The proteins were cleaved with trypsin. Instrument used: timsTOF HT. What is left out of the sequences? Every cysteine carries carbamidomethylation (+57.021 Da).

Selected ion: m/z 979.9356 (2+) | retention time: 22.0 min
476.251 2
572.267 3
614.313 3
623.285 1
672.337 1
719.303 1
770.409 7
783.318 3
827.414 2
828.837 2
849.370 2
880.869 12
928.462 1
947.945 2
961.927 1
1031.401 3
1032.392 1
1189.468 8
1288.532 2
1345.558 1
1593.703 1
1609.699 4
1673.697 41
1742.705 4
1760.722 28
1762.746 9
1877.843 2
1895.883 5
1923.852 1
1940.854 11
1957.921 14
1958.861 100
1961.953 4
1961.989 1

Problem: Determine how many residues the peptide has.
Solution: 20 amino acid residues.

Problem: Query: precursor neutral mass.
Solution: 1957.857 Da, found by subtracting 1.00728 from the m/z and multiplying the difference by 2.

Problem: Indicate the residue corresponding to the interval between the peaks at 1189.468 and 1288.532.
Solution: Measured gap 99.064 versus residue mass 99.068: a match to valine (V).

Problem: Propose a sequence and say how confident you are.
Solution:
1. VVSPSGSGVGTTM[+15.9949]CM[+15.9949]GNGTK (prob. 0.99)

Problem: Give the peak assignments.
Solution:
476.25,y5
614.31,b7
623.29,y6
770.41,b9
783.32,y7
827.41,b10
828.84,y17-17^2
880.87,y18^2
928.46,b11
1031.40,y9
1189.47,y11
1288.53,y12
1345.56,y13
1609.70,y17-64
1673.70,y17
1742.71,y18-18
1760.72,y18
1958.86,precursor

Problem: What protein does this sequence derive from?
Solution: Fibrobacter succinogenes major paralogous domain-containing protein (D1632_14015, A0A3M7LAZ6), residues 422 to 441.

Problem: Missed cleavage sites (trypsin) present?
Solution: No, none.